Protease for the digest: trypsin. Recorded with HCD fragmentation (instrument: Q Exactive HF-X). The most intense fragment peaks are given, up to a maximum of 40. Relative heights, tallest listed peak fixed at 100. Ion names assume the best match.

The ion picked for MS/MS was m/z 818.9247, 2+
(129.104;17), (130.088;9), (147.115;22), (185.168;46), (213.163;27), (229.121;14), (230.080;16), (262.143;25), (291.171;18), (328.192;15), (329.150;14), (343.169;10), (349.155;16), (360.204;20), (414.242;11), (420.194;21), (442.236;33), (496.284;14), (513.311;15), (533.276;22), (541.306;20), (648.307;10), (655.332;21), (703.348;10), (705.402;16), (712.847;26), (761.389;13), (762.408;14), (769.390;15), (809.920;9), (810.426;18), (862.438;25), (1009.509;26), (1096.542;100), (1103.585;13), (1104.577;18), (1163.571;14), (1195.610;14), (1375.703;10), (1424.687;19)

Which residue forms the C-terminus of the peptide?
Lysine [K].

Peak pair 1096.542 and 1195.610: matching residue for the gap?
Peak-to-peak difference 99.068; matches valine (V), residue mass 99.068.

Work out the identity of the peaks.
- y1-H2O, 129.104
- y1-NH3, 130.088
- y1, 147.115
- a2, 185.168
- b2, 213.163
- int(LD), 229.121
- int(DN), 230.080
- y2, 262.143
- b3, 328.192
- int(DNV), 329.150
- int(LDN), 343.169
- a4, 414.242
- b4, 442.236
- a5, 513.311
- y4, 533.276
- b5, 541.306
- y5, 648.307
- y11++, 655.332
- y12++, 712.847
- y6, 761.389
- y13++, 769.390
- parent-H2O++, 809.920
- y7, 862.438
- y8, 1009.509
- y9, 1096.542
- b10, 1104.577
- y10, 1195.610
- b12, 1375.703
- y12, 1424.687

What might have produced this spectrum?
VLDNVSFTLDRDDK, 99%

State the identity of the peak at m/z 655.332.
For m/z 655.332, the assignment is y11++: the last 11 residues (NVSFTLDRDDK), charge 2+.